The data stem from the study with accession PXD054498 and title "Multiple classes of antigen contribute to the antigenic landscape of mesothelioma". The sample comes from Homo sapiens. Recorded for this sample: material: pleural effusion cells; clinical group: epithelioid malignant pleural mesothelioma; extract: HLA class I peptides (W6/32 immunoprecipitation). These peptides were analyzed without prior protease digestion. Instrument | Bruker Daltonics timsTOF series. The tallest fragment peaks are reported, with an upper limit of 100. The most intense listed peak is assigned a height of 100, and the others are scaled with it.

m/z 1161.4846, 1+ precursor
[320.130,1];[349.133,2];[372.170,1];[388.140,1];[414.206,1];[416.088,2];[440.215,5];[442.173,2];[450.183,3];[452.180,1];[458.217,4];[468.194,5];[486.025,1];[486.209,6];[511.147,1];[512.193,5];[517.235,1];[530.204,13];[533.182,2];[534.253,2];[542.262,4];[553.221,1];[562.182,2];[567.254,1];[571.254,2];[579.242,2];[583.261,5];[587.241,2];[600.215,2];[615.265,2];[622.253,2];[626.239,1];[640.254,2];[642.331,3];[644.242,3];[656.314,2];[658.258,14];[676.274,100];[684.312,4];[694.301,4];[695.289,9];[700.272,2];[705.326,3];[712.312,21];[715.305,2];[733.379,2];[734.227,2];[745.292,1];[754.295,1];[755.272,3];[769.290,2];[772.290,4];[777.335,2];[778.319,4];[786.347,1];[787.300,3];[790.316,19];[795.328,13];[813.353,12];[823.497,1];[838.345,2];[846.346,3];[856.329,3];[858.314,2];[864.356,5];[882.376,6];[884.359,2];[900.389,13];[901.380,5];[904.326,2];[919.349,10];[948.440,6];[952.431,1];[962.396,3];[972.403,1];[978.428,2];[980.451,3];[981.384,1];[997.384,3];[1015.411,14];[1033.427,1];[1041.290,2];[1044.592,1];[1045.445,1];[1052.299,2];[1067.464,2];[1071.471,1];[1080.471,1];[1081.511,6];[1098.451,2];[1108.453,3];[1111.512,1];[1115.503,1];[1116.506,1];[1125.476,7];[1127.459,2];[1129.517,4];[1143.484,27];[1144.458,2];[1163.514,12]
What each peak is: y3 (349.13), y4 (450.18), y6 (676.27), y7 (790.32), y8 (919.35), b3 (372.17), b4 (486.21), b5 (583.26), b6 (712.31), b7 (813.35), b8 (900.39), b9 (1015.41), y5-17 (562.18), y6-18 (658.26), y7-18 (772.29), b6-18 (694.30), b6-17 (695.29), b7-18 (795.33), b8-18 (882.38), b9-18 (997.38), a4 (458.22), a6 (684.31), parent-18 (1143.48), parent-17 (1144.46), internal PETSD (530.20), b8 13C (901.38)
First choice: EIENPETSDQ
Assignment confidence: 99%
PTMs: none; Calculated mass: 1160.4833 Da; Precursor mass error: -5.2 ppm; Matched intensity: 64%; Bond coverage: 8 of 9; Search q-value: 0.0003; From protein: Glycophorin-A (GYPA, P02724); Location: 141-150; Observed mass: 1160.477 Da